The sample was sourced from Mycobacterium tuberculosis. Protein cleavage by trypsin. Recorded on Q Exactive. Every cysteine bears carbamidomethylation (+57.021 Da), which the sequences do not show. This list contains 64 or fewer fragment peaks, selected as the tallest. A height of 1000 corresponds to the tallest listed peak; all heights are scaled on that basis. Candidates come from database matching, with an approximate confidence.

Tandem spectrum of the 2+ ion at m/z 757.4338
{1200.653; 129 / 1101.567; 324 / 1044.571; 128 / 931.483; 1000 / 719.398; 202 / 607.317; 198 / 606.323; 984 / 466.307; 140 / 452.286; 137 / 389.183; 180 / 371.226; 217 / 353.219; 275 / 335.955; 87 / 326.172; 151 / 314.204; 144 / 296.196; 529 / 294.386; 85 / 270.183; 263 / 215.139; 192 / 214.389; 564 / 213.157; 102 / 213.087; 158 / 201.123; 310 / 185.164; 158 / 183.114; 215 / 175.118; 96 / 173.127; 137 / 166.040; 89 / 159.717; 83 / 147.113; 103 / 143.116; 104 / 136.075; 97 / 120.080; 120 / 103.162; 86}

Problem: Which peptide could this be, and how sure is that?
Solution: VTIVGLPDIPGYAAK (prob. 0.98)

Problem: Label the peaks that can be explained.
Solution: y1 147.113 | y6 606.323 | y7 719.398 | y9 931.483 | y10 1044.571 | y12 1200.653 | b2 201.123 | b3 314.204 | b2-H2O 183.114 | b3-H2O 296.196 | b5-H2O 452.286 | a2 173.127 | IV-CO internal 185.164 | PD internal 213.087 | IV internal 213.157 | TI internal 215.139 | LPD internal 326.172 | TIVG internal 371.226 | PGYA internal 389.183 | imm Y 136.075